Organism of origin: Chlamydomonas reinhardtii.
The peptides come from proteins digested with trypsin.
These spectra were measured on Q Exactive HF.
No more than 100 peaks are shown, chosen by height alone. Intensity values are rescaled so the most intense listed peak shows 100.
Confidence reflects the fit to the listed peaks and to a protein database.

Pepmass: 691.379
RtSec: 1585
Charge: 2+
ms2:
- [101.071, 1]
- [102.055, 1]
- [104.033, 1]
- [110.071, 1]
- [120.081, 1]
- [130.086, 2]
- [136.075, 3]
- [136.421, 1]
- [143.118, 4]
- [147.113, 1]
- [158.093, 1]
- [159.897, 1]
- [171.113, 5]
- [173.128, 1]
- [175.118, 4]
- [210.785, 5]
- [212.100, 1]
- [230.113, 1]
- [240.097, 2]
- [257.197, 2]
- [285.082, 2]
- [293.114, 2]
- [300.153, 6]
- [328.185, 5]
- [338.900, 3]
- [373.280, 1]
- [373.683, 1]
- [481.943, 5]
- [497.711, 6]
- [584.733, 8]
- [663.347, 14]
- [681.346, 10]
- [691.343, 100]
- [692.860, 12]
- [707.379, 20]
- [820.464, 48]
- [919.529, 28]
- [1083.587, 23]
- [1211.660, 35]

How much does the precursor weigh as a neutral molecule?
Neutral mass: 1380.743 Da; formula: (m/z − 1.00728) × 2.

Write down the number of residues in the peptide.
It has 11 residues.

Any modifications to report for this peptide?
The answer is no.

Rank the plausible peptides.
#1 AVEYVLKEQFR, probability 0.99

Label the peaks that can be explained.
y6	820.464
y7	919.529
y5	707.379
b3	300.153
b2	171.113
a2	143.118
y1	175.118
Imm-Y	136.075
EY internal	293.114
Imm-E	102.055
y1-NH3	158.093
Imm-F	120.081
Imm-Q	101.071